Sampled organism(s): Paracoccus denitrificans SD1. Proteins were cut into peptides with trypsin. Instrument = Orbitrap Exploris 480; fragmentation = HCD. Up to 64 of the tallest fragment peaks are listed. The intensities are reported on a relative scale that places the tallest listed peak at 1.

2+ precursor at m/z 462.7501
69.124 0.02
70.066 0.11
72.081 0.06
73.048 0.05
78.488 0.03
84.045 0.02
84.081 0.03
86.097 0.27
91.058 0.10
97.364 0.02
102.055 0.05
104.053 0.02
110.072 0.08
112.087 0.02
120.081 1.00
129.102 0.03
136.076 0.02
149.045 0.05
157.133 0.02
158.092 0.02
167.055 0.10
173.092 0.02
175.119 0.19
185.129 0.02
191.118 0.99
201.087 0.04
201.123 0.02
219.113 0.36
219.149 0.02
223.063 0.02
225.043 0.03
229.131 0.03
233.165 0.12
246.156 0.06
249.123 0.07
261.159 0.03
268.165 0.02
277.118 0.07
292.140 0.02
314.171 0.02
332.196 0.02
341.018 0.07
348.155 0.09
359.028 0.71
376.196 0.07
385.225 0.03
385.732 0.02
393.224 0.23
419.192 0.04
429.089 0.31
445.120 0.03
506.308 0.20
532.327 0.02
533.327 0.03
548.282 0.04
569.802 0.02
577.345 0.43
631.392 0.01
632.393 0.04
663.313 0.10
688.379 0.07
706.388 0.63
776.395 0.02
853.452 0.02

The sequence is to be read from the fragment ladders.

The neutral mass is 923.486 Da for the 2+ precursor at m/z 462.7501.

y ladder, starting at 19.018 for water plus a proton, read from the C-terminus:
y1 175.119: +156.101 = R
y2 246.156: +71.037 = A
y3 393.224: +147.068 = F
y4 506.308: +113.084 = L/I
y5 577.345: +71.037 = A
y6 706.388: +129.043 = E
y7 853.452: +147.064 = F
How far from the last y ion to MH+? 71.04 = A

From the N-terminus, the b series, with one proton (1.007) as its origin:
b2 219.113: +218.106 = a gap that fits A + F (order open)
b3 348.155: +129.042 = E
b4 419.192: +71.037 = A

AFEAIFAR matches; calculated mass 923.487 Da. The masses do not tell L from I, so that choice is not read from the ladders.

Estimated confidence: 99%
What each peak is: y1 (175.12); y2 (246.16); y3 (393.22); y4 (506.31); y5 (577.35); y6 (706.39); y7 (853.45); b2 (219.11); b3 (348.16); b4 (419.19); y1-NH3 (158.09); y2-NH3 (229.13); y3-NH3 (376.20); y6-H2O (688.38); a2 (191.12); int. AI-CO (157.13); int. EA-CO (173.09); int. AI (185.13); int. EA (201.09); int. IF-CO (233.17); int. FE-CO (249.12); int. IF (261.16); int. FE (277.12); int. EAI (314.17); int. AIF (332.20); imm. E-H2O (84.05); imm. L/I (86.10); imm. E (102.06); imm. R-NH3 (112.09); imm. F (120.08)